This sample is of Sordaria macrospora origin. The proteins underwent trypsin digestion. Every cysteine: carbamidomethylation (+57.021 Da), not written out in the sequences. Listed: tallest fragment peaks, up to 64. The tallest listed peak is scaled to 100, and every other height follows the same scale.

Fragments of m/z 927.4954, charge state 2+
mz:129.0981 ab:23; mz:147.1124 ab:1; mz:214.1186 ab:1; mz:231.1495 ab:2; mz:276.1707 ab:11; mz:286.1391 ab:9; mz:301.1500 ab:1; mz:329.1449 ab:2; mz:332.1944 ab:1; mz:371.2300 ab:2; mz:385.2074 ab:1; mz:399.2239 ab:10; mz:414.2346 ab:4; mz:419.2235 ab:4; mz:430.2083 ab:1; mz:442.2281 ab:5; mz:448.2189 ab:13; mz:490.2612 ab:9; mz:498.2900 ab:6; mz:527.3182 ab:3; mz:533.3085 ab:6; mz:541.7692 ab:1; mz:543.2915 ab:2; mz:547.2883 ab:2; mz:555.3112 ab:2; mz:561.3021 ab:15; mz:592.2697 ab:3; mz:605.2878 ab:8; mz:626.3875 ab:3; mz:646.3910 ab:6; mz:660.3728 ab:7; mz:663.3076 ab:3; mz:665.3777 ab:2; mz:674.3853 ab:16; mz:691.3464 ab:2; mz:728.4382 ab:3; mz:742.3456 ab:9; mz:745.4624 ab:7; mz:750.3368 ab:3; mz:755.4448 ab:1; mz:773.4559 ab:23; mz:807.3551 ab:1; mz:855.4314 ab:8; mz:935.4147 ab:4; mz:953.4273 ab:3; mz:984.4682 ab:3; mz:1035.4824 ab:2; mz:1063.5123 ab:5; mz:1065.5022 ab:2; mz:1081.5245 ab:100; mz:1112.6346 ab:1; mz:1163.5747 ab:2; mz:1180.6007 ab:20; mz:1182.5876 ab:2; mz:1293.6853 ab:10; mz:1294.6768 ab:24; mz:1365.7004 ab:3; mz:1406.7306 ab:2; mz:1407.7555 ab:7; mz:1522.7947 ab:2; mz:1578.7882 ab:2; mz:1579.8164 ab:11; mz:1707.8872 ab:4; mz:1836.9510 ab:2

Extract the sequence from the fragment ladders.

In neutral form, the 2+ precursor at m/z 927.4954 has a mass of 1852.976 Da.

y series | from C-terminus | start H2O + H+ (19.018):
y1 147.1124: +128.0946 = K
y3 332.1944: +185.0820 = a gap that could be A + N, or G + Q
y4 419.2235: +87.0291 = S
y5 490.2612: +71.0377 = A
y6 605.2878: +115.0266 = D
y7 742.3456: +137.0578 = H
y8 855.4314: +113.0858 = L/I
y9 984.4682: +129.0368 = E
y10 1081.5245: +97.0563 = P
y11 1180.6007: +99.0762 = V
y12 1293.6853: +113.0846 = L/I
Final y -> MH+: 560.30 = an unread stretch

With a proton (1.007) as the starting point, the b ladder from the N-terminus reads:
b2 276.1707: +275.1634 = a gap that could be F + K
b4 448.2189: +172.0482 = a gap that could be D + G
b5 561.3021: +113.0832 = L/I
b6 674.3853: +113.0832 = L/I
b7 773.4559: +99.0706 = V
b ion 1112.6346: +339.1787 = an unread stretch
b ion 1522.7947: +410.1601 = an unread stretch
b ion 1579.8164: +57.0217 = G
b ion 1707.8872: +128.0708 = Q
MH+ - H2O - last b ion: 128.09 = K

So far the sequence reads <275.1634><172.0482>LLVPELHDASGQK, with masses in place of the unread parts. Mass does not tell L from I, so L stands for either.

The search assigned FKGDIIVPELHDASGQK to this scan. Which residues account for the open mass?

275.1634 Da is FK, whose residues add up to 275.163.
172.0482 Da is GD, whose residues add up to 172.048.
The peptide's calculated mass is 1852.968 Da.

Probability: 0.99
Marked peaks:
y1	147.11
b2	276.17
GDI internal	286.14
KGD internal	301.15
y3	332.19
GDII internal	399.22
KGDI internal	414.23
y4	419.22
b4-18	430.21
b4	448.22
y5	490.26
a5	533.31
b5-18	543.29
b5	561.30
PELHD internal	592.27
y6	605.29
a6	646.39
PELHDA internal	663.31
b6	674.39
y7	742.35
a7	745.46
b7-18	755.44
b7	773.46
y8	855.43
y9	984.47
y10-18	1063.51
y10	1081.52
b10	1112.63
y11-17	1163.57
y11	1180.60
y12	1293.69
b14	1522.79
y15	1578.79
b15	1579.82
b16	1707.89